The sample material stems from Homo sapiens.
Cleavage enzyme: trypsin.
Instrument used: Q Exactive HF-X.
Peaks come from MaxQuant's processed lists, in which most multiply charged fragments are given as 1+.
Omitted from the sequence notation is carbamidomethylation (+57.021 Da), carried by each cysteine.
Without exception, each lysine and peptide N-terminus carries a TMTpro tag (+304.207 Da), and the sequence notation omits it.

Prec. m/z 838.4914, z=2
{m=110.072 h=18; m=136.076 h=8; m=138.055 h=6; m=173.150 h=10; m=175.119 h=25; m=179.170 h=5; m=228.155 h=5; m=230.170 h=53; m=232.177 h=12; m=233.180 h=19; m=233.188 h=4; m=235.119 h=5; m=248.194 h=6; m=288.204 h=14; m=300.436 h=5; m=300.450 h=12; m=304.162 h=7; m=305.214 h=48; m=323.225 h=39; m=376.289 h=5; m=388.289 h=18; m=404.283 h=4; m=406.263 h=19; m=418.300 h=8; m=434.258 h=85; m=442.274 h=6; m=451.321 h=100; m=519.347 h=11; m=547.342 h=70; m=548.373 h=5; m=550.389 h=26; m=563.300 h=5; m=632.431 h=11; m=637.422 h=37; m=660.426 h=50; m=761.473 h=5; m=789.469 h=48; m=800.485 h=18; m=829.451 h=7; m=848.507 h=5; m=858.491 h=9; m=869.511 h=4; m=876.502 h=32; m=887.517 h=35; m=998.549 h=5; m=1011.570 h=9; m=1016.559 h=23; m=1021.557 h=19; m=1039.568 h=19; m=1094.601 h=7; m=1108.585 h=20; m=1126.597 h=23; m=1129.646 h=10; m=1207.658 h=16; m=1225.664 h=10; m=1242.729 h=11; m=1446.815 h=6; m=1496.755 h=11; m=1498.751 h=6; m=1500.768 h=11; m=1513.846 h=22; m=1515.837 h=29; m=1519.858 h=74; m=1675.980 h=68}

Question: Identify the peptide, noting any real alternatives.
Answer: ELIESYSVK
Reliability: firm

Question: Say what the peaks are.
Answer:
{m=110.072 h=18 [unknown]; m=136.076 h=8 [immonium Y]; m=138.055 h=6 [unknown]; m=173.150 h=10 [unknown]; m=175.119 h=25 [unknown]; m=179.170 h=5 [unknown]; m=228.155 h=5 [unknown]; m=230.170 h=53 [unknown]; m=232.177 h=12 [unknown]; m=233.180 h=19 [unknown]; m=233.188 h=4 [unknown]; m=235.119 h=5 [unknown]; m=248.194 h=6 [unknown]; m=288.204 h=14 [unknown]; m=300.436 h=5 [unknown]; m=300.450 h=12 [unknown]; m=304.162 h=7 [unknown]; m=305.214 h=48 [intact tag]; m=323.225 h=39 [unknown]; m=376.289 h=5 [unknown]; m=388.289 h=18 [unknown]; m=404.283 h=4 [unknown]; m=406.263 h=19 [a1]; m=418.300 h=8 [unknown]; m=434.258 h=85 [b1]; m=442.274 h=6 [unknown]; m=451.321 h=100 [y1]; m=519.347 h=11 [a2]; m=547.342 h=70 [b2]; m=548.373 h=5 [unknown]; m=550.389 h=26 [y2]; m=563.300 h=5 [unknown]; m=632.431 h=11 [a3]; m=637.422 h=37 [y3]; m=660.426 h=50 [b3]; m=761.473 h=5 [a4]; m=789.469 h=48 [b4]; m=800.485 h=18 [y4]; m=829.451 h=7 [unknown]; m=848.507 h=5 [a5]; m=858.491 h=9 [b5-18]; m=869.511 h=4 [y5-18]; m=876.502 h=32 [b5]; m=887.517 h=35 [y5]; m=998.549 h=5 [y6-18]; m=1011.570 h=9 [a6]; m=1016.559 h=23 [y6]; m=1021.557 h=19 [b6-18]; m=1039.568 h=19 [b6]; m=1094.601 h=7 [unknown]; m=1108.585 h=20 [b7-18]; m=1126.597 h=23 [b7]; m=1129.646 h=10 [y7]; m=1207.658 h=16 [b8-18]; m=1225.664 h=10 [b8]; m=1242.729 h=11 [y8]; m=1446.815 h=6 [unknown]; m=1496.755 h=11 [unknown]; m=1498.751 h=6 [unknown]; m=1500.768 h=11 [unknown]; m=1513.846 h=22 [unknown]; m=1515.837 h=29 [unknown]; m=1519.858 h=74 [unknown]; m=1675.980 h=68 [precursor]}

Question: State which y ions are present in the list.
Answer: y1, y2, y3, y4, y5, y6, y7 and y8.